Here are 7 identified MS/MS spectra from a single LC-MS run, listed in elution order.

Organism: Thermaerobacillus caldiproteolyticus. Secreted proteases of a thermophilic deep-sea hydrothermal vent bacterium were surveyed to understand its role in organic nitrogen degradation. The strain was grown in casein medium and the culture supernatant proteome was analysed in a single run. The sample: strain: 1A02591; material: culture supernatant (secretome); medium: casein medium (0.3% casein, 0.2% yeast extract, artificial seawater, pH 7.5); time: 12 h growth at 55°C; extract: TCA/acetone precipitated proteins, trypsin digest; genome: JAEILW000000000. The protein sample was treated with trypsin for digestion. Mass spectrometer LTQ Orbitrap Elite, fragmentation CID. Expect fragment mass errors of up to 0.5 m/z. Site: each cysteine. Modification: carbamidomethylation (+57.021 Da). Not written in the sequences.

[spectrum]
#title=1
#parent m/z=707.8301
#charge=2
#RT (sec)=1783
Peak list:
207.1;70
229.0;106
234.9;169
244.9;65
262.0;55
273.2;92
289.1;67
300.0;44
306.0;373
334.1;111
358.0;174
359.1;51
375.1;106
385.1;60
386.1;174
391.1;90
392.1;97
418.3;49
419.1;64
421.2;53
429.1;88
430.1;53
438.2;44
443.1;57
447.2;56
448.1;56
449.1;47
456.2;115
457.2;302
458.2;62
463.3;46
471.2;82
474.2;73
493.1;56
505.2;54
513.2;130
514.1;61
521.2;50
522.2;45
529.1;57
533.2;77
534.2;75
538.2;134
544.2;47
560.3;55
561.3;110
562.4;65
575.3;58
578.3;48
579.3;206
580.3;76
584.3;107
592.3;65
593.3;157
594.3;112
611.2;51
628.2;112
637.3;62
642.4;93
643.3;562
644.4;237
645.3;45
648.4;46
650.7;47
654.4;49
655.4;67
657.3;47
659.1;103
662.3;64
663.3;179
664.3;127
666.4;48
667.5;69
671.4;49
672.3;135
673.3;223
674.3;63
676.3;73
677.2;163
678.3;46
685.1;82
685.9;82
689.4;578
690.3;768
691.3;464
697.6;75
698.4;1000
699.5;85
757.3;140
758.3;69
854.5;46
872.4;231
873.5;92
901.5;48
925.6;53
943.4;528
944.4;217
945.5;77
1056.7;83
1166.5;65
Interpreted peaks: y3 +HTK 385.1 | y4 +A 456.2 | y5 +G 513.2 | y6 +D 628.2 | y7 +E 757.3 | y8 +D 872.4 | y9 +A 943.4 | y11²⁺ +EI 593.3 | b2 +LD 229.0 | b3 +E 358.0 | b4 +I 471.2 | b6 +AD 657.3 | b11 1166.5 | y4-H2O 438.2 | a4 443.1 | prec-H2O²⁺ 698.4 | b3 M+1 359.1 | y8 M+1 873.5 | y9 M+1 944.4
Suggested sequence: LDEIADEDGAHTK at M+1
Chance of being right: 0.99

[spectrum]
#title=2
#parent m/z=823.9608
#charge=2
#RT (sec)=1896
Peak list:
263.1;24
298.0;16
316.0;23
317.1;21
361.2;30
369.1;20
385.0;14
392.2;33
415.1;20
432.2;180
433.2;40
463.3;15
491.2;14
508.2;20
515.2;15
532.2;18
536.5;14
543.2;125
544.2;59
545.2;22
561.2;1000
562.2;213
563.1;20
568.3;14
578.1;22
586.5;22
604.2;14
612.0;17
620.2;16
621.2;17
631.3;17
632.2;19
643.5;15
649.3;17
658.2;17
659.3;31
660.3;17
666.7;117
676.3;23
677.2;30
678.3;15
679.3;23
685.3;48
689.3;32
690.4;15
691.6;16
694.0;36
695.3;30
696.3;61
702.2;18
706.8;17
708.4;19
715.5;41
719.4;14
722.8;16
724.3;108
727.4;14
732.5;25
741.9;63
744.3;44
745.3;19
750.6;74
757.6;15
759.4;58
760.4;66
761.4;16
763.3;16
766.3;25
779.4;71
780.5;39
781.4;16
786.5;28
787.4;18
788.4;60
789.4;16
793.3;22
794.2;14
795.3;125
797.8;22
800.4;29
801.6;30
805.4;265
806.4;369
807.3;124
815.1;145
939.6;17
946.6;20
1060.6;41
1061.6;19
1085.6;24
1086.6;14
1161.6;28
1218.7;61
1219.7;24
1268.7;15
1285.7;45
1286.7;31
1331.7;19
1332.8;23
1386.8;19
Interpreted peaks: y3 +TIK 361.2 | y5 +SI 561.2 | y6 +Q 689.3 | y8 +KE 946.6 | y9 +N 1060.6 | y10 +T 1161.6 | y11 +G 1218.7 | y12²⁺ +L 666.7 | y13²⁺ +D 724.3 | b6 586.5 | b10 1085.6 | b12 +SI 1285.7 | b10²⁺ or y5-H2O 543.2 | y5 M+1 562.2 | y6 M+1 690.4 | y9 M+1 1061.6 | b10 M+1 1086.6 | y11 M+1 1219.7 | b12 M+1 1286.7
Suggested sequence: AKDLGTNKEQSITIK at M+1
Chance of being right: 0.99

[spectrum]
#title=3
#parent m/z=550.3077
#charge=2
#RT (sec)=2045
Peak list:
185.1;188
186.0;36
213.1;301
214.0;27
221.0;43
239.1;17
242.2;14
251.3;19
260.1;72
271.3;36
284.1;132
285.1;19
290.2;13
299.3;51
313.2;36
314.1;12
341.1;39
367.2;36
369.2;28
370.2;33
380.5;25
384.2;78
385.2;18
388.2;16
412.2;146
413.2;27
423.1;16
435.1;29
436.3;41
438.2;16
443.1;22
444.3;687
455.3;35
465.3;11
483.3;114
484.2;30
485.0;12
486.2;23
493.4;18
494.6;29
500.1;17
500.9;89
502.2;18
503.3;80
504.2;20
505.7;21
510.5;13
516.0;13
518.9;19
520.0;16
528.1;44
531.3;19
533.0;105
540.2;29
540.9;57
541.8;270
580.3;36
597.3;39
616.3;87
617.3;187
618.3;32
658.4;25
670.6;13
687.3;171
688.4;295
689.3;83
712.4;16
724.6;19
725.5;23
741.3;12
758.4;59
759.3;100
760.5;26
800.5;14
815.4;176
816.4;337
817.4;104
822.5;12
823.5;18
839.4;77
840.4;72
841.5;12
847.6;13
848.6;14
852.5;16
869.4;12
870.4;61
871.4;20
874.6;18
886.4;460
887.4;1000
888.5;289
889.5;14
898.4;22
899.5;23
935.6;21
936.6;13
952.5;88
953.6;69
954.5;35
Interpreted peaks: y2 +LK 260.1 | y4 +N[Deamidated]Q 503.3 | y5 +N 617.3 | y6 +A 688.4 | y7 +A 759.3 | y8 +G 816.4 | y9 +A 887.4 | y9²⁺ 444.3 | y10²⁺ +I 500.9 | b2 +VI 213.1 | b3 +A 284.1 | b4 +G 341.1 | b5 +A 412.2 | b6 +A 483.3 | b7 +N 597.3 | b9 +N[Deamidated]Q 840.4 | y3-H2O 370.2 | y4-NH3 486.2 | y9-NH3 870.4 | b7-NH3 580.3 | a2 185.1 | a4 313.2 | a5 384.2 | a6 455.3 | b5 M+1 413.2 | b6 M+1 484.2 | y4 M+1 504.2 | y5 M+1 618.3 | y6 M+1 689.3 | y8 M+1 817.4 | b9 M+1 841.5 | y9-NH3 M+1 871.4 | y9 M+1 888.5
Suggested sequence: VIAGAANN[Deamidated]QLK
Chance of being right: 0.95
Runners-up: VIAGAAN[Deamidated]NQLK (0.05)

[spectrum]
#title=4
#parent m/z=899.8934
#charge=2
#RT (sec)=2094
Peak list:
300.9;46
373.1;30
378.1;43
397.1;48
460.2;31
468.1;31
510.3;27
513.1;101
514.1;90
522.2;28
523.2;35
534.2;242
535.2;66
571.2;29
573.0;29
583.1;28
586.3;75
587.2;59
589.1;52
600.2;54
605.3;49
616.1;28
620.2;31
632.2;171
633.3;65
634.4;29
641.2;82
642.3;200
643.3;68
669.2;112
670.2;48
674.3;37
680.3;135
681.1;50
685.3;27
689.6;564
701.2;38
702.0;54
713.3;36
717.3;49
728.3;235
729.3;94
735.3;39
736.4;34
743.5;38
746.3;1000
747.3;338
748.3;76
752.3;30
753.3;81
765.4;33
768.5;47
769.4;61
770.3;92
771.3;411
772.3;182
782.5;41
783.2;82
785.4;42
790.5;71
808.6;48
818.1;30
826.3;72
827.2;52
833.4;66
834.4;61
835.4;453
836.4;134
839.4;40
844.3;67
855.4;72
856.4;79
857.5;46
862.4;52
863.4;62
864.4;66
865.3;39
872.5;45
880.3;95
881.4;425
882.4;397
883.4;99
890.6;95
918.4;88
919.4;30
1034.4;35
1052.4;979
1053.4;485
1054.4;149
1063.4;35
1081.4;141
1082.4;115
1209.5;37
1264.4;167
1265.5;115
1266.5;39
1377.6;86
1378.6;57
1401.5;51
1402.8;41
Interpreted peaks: y3 +YSK 397.1 | y4 +H 534.2 | y6 +PD 746.3 | y8 +GD 918.4 | y9 +Y 1081.4 | y10 +K 1209.5 | y11²⁺ +A 641.2 | y12 +P 1377.6 | y12²⁺ 689.6 | b6 589.1 | b7 +K 717.3 | b8 +Y 880.3 | b10 +GD 1052.4 | b12 +PD 1264.4 | b13 +H 1401.5 | y5-NH3 632.2 | y6-H2O 728.3 | y7-NH3 844.3 | y9-H2O 1063.4 | y12-H2O²⁺ 680.3 | b6-H2O 571.2 | b8-H2O 862.4 | b8-NH3 863.4 | b10-H2O 1034.4 | prec-H2O²⁺ 890.6 | y4 M+1 535.2 | y5-NH3 M+1 633.3 | y6-H2O M+1 729.3 | y6 M+1 747.3 | b10 M+1 1053.4 | y9 M+1 1082.4 | b12 M+1 1265.5 | y12 M+1 1378.6
Suggested sequence: SMSDPAKYGDPDHYSK at M+1
Chance of being right: 0.99

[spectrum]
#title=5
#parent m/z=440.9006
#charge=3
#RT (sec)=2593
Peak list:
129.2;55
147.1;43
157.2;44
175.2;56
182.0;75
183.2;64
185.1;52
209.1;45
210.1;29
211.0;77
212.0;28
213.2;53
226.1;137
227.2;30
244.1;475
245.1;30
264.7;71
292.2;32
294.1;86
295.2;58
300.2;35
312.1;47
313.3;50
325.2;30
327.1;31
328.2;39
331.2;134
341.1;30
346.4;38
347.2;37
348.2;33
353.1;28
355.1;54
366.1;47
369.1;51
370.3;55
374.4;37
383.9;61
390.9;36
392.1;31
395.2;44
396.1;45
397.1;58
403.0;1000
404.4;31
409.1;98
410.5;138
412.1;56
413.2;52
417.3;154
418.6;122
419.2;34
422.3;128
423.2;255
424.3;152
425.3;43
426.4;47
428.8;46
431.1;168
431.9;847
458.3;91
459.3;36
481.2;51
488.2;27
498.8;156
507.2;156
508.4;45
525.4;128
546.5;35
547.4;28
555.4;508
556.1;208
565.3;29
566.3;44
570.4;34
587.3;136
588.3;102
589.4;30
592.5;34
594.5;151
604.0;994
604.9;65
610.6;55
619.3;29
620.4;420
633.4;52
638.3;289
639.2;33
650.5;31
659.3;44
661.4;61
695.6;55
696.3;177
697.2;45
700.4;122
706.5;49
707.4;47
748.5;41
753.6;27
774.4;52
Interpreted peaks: y1 +K 147.1 | y6 661.4 | y6²⁺ 331.2 | y9²⁺ +YGD 498.8 | y10²⁺ +L 555.4 | y11²⁺ +P 604.0 | y11³⁺ 403.0 | b4²⁺ 244.1 | b6 +GD 659.3 | b7 +D 774.4 | b11²⁺ 587.3 | y4 or y8²⁺ 417.3
Suggested sequence: LPLYGDDEAAKK at M+1
Chance of being right: 0.99

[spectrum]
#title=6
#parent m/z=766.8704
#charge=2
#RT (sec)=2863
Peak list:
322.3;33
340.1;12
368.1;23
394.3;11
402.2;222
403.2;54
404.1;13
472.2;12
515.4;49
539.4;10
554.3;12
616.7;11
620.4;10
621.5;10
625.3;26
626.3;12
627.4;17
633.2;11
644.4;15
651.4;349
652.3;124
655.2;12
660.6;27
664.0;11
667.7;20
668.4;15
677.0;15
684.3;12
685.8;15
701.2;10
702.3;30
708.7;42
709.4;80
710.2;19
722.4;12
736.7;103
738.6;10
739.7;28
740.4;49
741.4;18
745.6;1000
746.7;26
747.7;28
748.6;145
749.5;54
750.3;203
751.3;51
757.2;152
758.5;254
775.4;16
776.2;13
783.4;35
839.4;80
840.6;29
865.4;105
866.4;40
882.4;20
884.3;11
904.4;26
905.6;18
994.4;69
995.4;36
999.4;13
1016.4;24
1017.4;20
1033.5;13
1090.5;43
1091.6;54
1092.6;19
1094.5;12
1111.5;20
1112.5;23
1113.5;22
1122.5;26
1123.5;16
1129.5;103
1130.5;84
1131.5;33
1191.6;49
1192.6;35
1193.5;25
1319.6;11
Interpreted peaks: y4 402.2 | y5 +I 515.4 | y8 +EME 904.4 | y10 +GE 1090.5 | y11 +T 1191.6 | b9 1016.4 | b10 +I 1129.5 | y12-H2O²⁺ 651.4 | b3-H2O 322.3 | b10-H2O 1111.5 | b10-NH3 1112.5 | y4 M+1 403.2 | y8 M+1 905.6 | b10 M+1 1130.5 | y11 M+1 1192.6
Suggested sequence: NPQTGEEMEIPASK at M+2
Chance of being right: 0.85
Runners-up: other (0.15)

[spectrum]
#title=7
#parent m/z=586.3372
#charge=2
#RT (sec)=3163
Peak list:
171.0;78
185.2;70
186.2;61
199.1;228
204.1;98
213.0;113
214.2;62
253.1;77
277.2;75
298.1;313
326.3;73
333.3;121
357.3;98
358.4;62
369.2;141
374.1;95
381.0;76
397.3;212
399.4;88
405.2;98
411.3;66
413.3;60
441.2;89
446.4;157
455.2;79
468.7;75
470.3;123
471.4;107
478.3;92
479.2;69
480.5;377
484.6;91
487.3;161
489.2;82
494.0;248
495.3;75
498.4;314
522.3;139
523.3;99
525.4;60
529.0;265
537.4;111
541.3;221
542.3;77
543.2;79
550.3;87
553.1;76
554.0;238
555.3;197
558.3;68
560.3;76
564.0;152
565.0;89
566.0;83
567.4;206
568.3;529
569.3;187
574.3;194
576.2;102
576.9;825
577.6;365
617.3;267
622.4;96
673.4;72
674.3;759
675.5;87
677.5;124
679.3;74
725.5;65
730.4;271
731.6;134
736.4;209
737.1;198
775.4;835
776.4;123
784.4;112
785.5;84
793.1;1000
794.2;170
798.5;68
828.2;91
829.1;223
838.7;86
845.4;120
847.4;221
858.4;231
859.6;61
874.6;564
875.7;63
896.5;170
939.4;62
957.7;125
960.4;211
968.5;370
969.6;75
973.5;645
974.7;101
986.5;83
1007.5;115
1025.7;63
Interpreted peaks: y2 +GK 204.1 | y4 +GI 374.1 | y5 +N[Deamidated] 489.2 | y6 +A 560.3 | y7 +G 617.3 | y8 +G 674.3 | y9 +T 775.4 | y10 +V 874.6 | y11 +V 973.5 | y11²⁺ 487.3 | b2 +VV 199.1 | b3 +V 298.1 | b4 +V 397.3 | b5 +T 498.4 | b6 +G 555.3 | b9 +GAN[Deamidated] 798.5 | b11 +GI 968.5 | b12 +G 1025.7 | y6-NH3 543.2 | b6-H2O 537.4 | b12-H2O 1007.5 | a4 369.2 | a5 470.3 | prec-H2O²⁺ 576.9 | y9 M+1 776.4 | y10 M+1 875.7 | b11 M+1 969.6 | y11 M+1 974.7
Suggested sequence: VVVVTGGAN[Deamidated]GIGK
Chance of being right: 0.98